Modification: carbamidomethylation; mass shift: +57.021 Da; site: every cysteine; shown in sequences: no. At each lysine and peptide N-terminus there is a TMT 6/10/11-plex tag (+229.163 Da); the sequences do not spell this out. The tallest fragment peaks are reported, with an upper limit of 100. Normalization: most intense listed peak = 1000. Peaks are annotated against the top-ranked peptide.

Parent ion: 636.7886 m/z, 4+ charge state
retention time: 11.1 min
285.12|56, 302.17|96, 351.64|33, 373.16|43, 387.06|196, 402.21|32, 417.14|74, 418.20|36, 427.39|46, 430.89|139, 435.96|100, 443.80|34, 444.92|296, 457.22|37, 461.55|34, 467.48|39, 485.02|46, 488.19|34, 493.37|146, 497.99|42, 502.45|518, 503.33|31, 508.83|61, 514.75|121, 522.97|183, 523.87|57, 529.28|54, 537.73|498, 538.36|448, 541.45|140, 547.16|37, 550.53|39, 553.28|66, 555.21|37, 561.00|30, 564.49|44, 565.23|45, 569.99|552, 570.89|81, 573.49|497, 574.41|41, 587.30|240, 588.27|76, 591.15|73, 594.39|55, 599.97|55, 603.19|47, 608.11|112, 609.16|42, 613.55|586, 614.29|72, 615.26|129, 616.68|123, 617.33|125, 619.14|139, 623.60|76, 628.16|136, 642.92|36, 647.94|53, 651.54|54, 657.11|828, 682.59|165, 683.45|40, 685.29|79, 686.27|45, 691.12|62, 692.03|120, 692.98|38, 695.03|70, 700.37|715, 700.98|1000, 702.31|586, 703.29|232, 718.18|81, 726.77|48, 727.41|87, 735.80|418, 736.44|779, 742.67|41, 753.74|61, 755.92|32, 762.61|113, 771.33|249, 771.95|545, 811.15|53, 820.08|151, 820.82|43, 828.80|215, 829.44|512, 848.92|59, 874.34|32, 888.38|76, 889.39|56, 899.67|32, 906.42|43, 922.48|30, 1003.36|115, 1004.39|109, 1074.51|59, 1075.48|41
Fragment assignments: y10²⁺ = 541.45; y11²⁺ = 569.99; y12²⁺ = 613.55; y13²⁺ = 657.11; y14²⁺ = 700.37; y15²⁺ = 735.80; y16²⁺ = 771.33; y16³⁺ = 514.75; y17²⁺ = 828.80; y18³⁺ = 615.26; b2 = 402.21; b4 = 587.30; b5 = 702.31; b6 = 888.38; b7 = 1003.36; b8 = 1074.51; b4 13C = 588.27; b5 13C = 703.29; b8 13C = 1075.48
Proposed sequence: GDGQDWDAASSSGSSSHAHVNSR
Posterior probability: 99%
Modified residues: only the fixed ones
Error: +1.1 ppm
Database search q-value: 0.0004
Organism: Homo sapiens
Order not shown by the fragments: G1-D2, G3-Q4, S14-R23

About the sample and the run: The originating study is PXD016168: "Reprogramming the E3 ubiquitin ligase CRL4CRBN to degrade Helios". In terms of species, the sample is from Homo sapiens. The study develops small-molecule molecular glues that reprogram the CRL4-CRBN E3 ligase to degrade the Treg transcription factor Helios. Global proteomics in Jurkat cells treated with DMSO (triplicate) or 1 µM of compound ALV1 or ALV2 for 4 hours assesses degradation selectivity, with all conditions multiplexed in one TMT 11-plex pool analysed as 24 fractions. The sample: run type: fraction series; strain: Jurkat; material: cells; health: T-cell acute lymphoblastic leukemia cell line; time: 4 hours; tmt channels: vehicle (DMSO) x3, ALV1 1 µM, ALV2 1 µM; fraction: 2. Proteolysis: trypsin. Measured on Orbitrap Fusion Lumos (CID). Fragment m/z values are accurate only to about 0.5.